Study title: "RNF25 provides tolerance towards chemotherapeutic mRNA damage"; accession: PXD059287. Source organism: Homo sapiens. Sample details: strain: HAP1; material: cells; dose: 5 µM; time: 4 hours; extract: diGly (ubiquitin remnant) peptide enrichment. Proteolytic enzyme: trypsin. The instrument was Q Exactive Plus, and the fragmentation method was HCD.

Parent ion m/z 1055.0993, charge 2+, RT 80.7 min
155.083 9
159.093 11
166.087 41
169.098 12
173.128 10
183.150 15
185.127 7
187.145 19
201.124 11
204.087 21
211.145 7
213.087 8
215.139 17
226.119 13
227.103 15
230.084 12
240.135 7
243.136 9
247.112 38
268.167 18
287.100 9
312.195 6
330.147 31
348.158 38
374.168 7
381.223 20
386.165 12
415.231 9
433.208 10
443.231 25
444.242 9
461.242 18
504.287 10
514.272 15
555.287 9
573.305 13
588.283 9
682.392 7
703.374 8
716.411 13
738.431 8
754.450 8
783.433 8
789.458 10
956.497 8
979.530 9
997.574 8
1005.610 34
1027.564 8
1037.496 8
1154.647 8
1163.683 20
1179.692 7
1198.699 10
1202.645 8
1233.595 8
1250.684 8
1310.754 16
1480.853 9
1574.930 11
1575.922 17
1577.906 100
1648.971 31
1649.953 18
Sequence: VM(ox)TIAPGLFGTPLLTSLPEK(+8) (firm)
PTMs: oxidation on M2 and a heavy SILAC label on K20
Formula: C91[13C]6H161N19[15N]2O28S
Calculated mass: 2108.1683 Da
Precursor error: +7.5 ppm
Organism: Homo sapiens
Neutral mass: 2108.184 Da
Peak labels:
- int PG, 155.08
- int AP, 169.10
- int SL-28, 173.13
- int PL-28, 183.15
- int IA, 185.13
- int TI-28, 187.15
- int SL, 201.12
- int PL, 211.15
- int TI, 215.14
- int APG, 226.12
- int PE, 227.10
- b2, 247.11
- int PGL, 268.17
- int TPL, 312.20
- b3-18, 330.15
- b3, 348.16
- y3, 381.22
- b4-18, 443.23
- b4, 461.24
- b5-18, 514.27
- int PGLFGT, 573.31
- y6, 682.39
- y15^2, 789.46
- y9, 1005.61
- y11, 1163.68
- y12, 1310.75
- y14, 1480.85
- y15, 1577.91